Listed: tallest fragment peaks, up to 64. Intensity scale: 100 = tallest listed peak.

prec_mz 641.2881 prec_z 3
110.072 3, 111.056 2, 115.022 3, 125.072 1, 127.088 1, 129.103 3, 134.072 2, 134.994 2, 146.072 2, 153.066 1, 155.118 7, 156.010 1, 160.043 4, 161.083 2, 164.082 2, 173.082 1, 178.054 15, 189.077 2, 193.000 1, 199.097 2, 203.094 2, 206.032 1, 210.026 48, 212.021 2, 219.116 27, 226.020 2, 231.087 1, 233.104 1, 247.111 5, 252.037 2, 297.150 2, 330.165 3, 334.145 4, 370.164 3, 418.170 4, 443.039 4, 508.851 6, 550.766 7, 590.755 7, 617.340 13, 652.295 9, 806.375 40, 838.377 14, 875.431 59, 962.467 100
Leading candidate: M[+15.9949]VSGVEM[+15.9949]GHSGSNGGLTNR [probable]
Elemental formula: C74H124N26O30S2
Calculated monoisotopic mass: 1920.8418 Da
Precursor mass error: +0.3 ppm
Share of listed intensity explained: 65%
Bond coverage: 6 of 18
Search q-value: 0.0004
Measured neutral mass: 1920.842 Da
Order not fixed by the main ion series: M1-V2, G4-E6, M7-H9, G11-N13, G14-R19
Fragment assignments: y6 at 617.340; y9 +GSN at 875.431; y10 +S at 962.467; y13++ +M[+15.9949]GH at 652.295; y17++ at 838.377; b2 +M[+15.9949]V at 247.111; b3 +S at 334.145; y17-CH4SO++ at 806.375; a2 at 219.116; H immonium at 110.072

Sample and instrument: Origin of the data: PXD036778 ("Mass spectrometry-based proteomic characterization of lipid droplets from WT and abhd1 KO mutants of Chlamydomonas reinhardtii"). Species of origin: Chlamydomonas reinhardtii. Conditions of this sample: material: isolated lipid droplets; treatment: nitrogen starvation; genotype: wild type. The protease here was trypsin. MS instrument: Q Exactive HF.